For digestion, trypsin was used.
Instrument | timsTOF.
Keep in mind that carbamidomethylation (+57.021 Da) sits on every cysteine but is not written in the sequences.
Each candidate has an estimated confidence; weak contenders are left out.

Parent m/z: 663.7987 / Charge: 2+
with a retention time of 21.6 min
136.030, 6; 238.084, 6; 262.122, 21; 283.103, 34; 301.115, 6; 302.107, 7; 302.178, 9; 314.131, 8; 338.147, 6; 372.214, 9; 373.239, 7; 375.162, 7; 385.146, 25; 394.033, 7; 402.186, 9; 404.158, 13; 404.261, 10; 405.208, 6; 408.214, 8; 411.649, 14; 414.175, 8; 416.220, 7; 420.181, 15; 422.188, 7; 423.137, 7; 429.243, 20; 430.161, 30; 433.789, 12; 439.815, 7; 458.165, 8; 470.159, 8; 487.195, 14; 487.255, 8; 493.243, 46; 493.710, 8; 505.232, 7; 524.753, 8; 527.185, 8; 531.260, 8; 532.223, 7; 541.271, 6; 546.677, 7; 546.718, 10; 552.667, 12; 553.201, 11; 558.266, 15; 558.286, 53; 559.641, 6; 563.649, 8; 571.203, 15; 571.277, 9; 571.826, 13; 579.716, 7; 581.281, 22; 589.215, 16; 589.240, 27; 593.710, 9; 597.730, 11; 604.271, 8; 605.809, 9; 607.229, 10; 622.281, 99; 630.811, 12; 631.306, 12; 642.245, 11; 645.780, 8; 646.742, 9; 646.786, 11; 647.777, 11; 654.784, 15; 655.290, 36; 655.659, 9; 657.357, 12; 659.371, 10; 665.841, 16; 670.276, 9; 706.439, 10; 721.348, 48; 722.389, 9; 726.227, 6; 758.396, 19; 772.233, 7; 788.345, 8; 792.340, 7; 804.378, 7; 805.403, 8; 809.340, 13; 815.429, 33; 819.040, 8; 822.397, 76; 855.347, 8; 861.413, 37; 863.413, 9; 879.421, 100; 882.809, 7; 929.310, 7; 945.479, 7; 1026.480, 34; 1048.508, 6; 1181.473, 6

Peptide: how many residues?
Peptide length = 13 residues.

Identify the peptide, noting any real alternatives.
EGNFGTVEGAM(+15.99)AK, almost certain, 99%

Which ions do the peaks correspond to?
283.103 is b3-H2O; 301.115 is b3; 405.208 is int. FGTV; 420.181 is int. NFGT; 429.243 is y5-CH4SO; 430.161 is b4-H2O; 487.195 is b5-H2O; 493.243 is y5; 505.232 is y10-NH3 2+; 558.286 is y6-CH4SO; 589.215 is b6-NH3; 604.271 is y6-H2O; 622.281 is y6; 654.784 is prec-H2O 2+; 655.290 is prec-NH3 2+; 657.357 is y7-CH4SO; 721.348 is y7; 758.396 is y8-CH4SO; 804.378 is y8-H2O; 822.397 is y8; 861.413 is y9-H2O; 879.421 is y9; 1026.480 is y10